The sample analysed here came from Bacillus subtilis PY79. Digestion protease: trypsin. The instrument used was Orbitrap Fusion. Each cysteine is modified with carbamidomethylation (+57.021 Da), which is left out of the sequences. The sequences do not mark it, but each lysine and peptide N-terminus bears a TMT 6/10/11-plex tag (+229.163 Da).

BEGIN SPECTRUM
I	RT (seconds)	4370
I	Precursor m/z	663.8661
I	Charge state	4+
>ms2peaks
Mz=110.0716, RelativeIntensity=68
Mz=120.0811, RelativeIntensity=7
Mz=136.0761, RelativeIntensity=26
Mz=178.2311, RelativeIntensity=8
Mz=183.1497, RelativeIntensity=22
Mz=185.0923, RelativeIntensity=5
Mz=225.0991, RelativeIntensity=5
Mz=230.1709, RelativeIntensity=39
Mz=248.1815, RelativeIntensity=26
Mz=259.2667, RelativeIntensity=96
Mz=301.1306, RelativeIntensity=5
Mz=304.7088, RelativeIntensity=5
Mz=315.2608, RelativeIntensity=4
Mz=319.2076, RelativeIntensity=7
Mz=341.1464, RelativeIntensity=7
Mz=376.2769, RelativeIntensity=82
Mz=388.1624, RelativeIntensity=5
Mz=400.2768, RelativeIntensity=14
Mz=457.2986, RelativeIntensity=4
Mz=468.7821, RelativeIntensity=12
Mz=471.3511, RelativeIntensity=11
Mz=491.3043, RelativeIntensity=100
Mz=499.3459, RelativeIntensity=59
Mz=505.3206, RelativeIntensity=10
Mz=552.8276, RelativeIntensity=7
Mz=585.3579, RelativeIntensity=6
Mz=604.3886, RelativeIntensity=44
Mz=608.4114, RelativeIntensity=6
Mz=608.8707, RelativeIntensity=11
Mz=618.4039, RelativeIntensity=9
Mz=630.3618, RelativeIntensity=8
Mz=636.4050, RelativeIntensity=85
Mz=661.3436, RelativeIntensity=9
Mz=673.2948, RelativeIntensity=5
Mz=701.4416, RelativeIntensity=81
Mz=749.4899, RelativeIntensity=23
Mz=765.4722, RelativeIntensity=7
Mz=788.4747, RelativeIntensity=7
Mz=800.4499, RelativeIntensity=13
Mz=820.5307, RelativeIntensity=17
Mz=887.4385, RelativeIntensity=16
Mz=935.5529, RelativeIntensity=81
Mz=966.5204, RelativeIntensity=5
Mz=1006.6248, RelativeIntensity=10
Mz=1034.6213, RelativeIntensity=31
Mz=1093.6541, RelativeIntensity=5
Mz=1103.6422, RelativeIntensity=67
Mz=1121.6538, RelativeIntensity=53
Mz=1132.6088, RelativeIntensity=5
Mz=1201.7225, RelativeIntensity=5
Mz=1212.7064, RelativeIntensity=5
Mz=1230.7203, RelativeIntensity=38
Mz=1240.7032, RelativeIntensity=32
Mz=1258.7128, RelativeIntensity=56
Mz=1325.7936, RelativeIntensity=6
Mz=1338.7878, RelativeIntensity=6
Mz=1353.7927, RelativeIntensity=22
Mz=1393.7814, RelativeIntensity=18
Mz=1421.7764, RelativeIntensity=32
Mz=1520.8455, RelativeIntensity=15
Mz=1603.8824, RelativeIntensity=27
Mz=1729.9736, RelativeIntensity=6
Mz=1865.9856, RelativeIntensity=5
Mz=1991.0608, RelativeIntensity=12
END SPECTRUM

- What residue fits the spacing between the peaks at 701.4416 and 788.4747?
  The residue matching the gap of 87.0331 is serine (S), residue mass 87.0320.

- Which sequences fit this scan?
  LGVHIADVSHYVTENSPIDK
Assignment confidence: almost certain
Not ruled out: -

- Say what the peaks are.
  imm(H) = 110.0716, imm(Y) = 136.0761, SP internal = 185.0923, SH internal = 225.0991, intact tag = 230.1709, HY internal = 301.1306, a1 = 315.2608, y1 = 376.2769, SHY internal = 388.1624, b2 = 400.2768, a3 = 471.3511, y2 = 491.3043, b3 = 499.3459, y3 = 604.3886, a4 = 608.4114, b4 = 636.4050, y4 = 701.4416, b5 = 749.4899, y5 = 788.4747, b6 = 820.5307, b7 = 935.5529, a8 = 1006.6248, b8 = 1034.6213, a9 = 1093.6541, b9-H2O = 1103.6422, b9 = 1121.6538, y8 = 1132.6088, a10 = 1230.7203, b10-H2O = 1240.7032, b10 = 1258.7128, a11 = 1393.7814, b11 = 1421.7764, b12 = 1520.8455, b13-H2O = 1603.8824

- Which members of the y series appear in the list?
  y1, y2, y3, y4, y5 and y8.

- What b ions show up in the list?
  b2, b3, b4, b5, b6, b7, b8, b9, b10, b11 and b12.

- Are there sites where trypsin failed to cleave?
  It has none.